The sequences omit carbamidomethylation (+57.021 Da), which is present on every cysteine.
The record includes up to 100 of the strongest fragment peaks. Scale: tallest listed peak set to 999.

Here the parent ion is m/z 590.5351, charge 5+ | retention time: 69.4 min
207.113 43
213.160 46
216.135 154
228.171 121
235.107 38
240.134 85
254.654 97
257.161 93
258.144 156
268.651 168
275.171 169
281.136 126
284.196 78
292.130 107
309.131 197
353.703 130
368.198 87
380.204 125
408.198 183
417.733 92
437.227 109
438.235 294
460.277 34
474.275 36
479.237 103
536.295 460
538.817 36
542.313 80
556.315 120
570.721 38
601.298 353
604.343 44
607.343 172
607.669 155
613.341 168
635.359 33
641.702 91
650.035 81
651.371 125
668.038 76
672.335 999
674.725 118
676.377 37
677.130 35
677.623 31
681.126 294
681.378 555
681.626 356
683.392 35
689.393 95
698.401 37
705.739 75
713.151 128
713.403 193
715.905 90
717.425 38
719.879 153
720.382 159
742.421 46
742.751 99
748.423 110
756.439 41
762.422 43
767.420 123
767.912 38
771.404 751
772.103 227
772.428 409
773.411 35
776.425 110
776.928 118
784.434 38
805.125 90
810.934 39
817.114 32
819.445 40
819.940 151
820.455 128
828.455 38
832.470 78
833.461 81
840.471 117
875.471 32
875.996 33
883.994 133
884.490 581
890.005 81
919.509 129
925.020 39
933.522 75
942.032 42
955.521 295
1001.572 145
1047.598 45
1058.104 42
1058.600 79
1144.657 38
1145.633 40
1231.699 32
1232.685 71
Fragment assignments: y2 +QK = 275.171, y3 +Y = 438.235, y4 +Y = 601.298, y5 +A = 672.335, y6 +V = 771.404, y7 +L = 884.490, y8 +A = 955.521, y9(2+) +K = 542.313, y17(3+) = 668.038, y18(2+) +I = 1058.104, y18(3+) = 705.739, y19(3+) +Q = 748.423, y20(3+) +A = 772.103, y21(3+) +V = 805.125, y26(5+) = 570.721, b2 +VK = 228.171, b6 = 536.295, b6(2+) = 268.651, b7 +V = 635.359, b8(2+) +A = 353.703, b9(2+) +Q = 417.733, b10(2+) +I = 474.275, b16(2+) = 833.461, b17(2+) +I = 890.005, b18(2+) +S = 933.522, y2-H2O = 257.161, y2-NH3 = 258.144, y15-NH3(2+) = 875.996, int. YA-CO = 207.113, int. LV = 213.160, int. SK = 216.135, int. YA = 235.107, int. ALV = 284.196, int. YQ = 292.130, int. GGGH = 309.131, y18(2+) iso1 = 1058.600
Suggested sequence: VKGGGHVAQIYAIRQSISKALVAYYQK (confidence 0.99)
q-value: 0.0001
Protein: Small ribosomal subunit protein uS9 (Rps16, P14131)
Stretches of unproven order: G3-H6, Y11-S16, Q26-K27

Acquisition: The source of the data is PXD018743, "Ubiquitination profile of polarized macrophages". Organism(s): Mus musculus. Conditions of this sample: material: macrophages; treatment: lipopolysaccharide; extract: K-ε-GG ubiquitin remnant peptide enrichment. Proteolysis: trypsin. Acquisition: HCD on Q Exactive.